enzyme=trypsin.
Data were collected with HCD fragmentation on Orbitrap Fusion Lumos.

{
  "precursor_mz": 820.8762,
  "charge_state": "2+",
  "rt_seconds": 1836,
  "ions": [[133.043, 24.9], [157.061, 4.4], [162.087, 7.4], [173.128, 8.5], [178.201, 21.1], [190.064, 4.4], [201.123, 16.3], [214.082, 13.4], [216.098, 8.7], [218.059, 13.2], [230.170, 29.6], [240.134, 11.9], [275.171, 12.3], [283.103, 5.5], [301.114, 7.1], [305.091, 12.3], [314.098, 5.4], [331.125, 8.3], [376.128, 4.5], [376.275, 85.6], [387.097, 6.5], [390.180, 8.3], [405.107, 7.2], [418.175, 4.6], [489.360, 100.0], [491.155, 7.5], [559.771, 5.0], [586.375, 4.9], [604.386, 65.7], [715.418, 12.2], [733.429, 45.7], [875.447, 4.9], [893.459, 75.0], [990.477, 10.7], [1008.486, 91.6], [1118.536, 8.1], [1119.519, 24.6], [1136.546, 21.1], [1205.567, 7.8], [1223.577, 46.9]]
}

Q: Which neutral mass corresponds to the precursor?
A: Multiplying (m/z − 1.00728) by 2 gives a neutral mass of 1639.738 Da.

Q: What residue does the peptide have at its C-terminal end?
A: K = lysine.

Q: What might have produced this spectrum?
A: LSGC(cam)SQDC(cam)EDLK(tmt)
Probability correct: 99%

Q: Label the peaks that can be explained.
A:
y2	489.360
y6	1008.486
y1	376.275
y5	893.459
y3	604.386
y8	1223.577
y4	733.429
whole tag	230.170
immonium C(cam)	133.043
y7-NH3	1119.519
y7	1136.546
b2	201.123
int GC(cam)	218.059
int SGC(cam)	305.091
y4-H2O	715.418
b3-H2O	240.134
y6-H2O	990.477
int SQ	216.098
a2	173.128
a4	390.180
int SQD	331.125
y7-H2O	1118.536
y8-H2O	1205.567
int C(cam)SQD	491.155
int DC(cam)E	405.107
int DC(cam)E-H2O	387.097
y7-H2O++	559.771
y3-H2O	586.375
y5-H2O	875.447
b4	418.175
int C(cam)SQ	376.128
int GC(cam)-CO	190.064

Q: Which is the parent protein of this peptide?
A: Prolow-density lipoprotein receptor-related protein 1 (Lrp1, Q91ZX7), residues 2950 to 2961.

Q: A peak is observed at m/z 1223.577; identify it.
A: At m/z 1223.577 the ion is y8, which denotes the last 8 residues (SQDCEDLK), charge 1+.